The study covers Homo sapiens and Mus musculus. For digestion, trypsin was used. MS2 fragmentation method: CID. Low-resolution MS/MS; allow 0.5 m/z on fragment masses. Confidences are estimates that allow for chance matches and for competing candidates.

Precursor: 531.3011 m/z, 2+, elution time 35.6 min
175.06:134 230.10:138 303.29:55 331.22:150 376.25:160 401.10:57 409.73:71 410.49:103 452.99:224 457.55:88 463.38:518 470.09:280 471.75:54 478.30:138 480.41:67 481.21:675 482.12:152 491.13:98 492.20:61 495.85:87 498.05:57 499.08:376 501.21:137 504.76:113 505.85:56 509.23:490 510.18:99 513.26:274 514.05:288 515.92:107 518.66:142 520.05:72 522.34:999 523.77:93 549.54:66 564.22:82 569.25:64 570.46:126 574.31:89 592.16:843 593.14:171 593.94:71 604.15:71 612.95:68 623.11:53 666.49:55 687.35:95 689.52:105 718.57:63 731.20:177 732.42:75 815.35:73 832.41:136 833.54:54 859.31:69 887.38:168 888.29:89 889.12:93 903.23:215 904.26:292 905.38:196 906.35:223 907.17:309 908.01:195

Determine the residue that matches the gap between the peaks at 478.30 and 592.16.
The gap amounts to 113.86; the matching residue is asparagine (N) at residue mass 114.04.

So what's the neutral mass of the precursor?
Taking the proton mass 1.00728 off the m/z and then multiplying by 2 gives 1060.588 Da.

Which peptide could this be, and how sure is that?
1) [+229.1629]-TFNPPTR (85%)
2) anything else (15%)

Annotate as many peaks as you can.
precursor-18^2+ 522.34
b3 592.16
y4 470.09
y6 731.20
b3 isotope 593.14
b6 887.38
b1 331.22
b2 478.30
y1 175.06
b3-18 574.31
b6 isotope 888.29
a3 564.22
a6 859.31
a1 303.29

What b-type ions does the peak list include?
b1, b2, b3 and b6.

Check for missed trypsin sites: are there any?
Count: 0.

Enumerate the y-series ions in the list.
y1, y4 and y6.

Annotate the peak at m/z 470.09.
Peak m/z 470.09 -> y4: the last 4 residues (PPTR), charge 1+.